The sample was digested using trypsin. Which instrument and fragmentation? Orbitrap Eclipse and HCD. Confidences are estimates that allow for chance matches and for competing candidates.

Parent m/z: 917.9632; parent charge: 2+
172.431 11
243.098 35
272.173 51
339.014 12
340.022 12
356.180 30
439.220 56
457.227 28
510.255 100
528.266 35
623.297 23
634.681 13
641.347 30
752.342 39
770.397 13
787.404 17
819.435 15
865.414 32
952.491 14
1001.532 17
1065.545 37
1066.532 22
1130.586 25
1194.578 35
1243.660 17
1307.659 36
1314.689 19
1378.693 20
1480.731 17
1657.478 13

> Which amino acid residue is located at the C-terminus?
Arginine, symbol R.

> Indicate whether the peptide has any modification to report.
Yes. Modification(s): acetylation on the N-terminus and oxidation on M12.

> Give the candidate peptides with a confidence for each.
[Acetyl]-AELTALESLIEM[Oxidation]GFPR (near certain)

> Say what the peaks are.
b(2)+: 243.098
y(2)+: 272.173
b(3)+: 356.180
b(4)-H2O+: 439.220
b(4)+: 457.227
b(5)-H2O+: 510.255
b(5)+: 528.266
y(5)+: 623.297
b(6)+: 641.347
y(6)+: 752.342
b(7)+: 770.397
y(7)+: 865.414
b(9)-H2O+: 952.491
y(9)+: 1065.545
y(10)-CH4SO+: 1130.586
y(10)+: 1194.578
y(11)-CH4SO+: 1243.660
y(11)+: 1307.659
y(12)+: 1378.693

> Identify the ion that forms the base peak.
The peak at m/z 510.255 belongs to b(5)-H2O+, i.e. the first 5 residues (AELTA), charge 1+ after loss of water.

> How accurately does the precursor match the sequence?
theoretical_mz=917.9664; error=-3.5 ppm.

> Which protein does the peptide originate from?
UBX domain-containing protein 1 (LOC113830638, A0A061IF88), residues 2 to 17; number of other genes with the same peptide: 1.

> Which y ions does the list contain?
y2, y5, y6, y7, y9, y10, y11 and y12.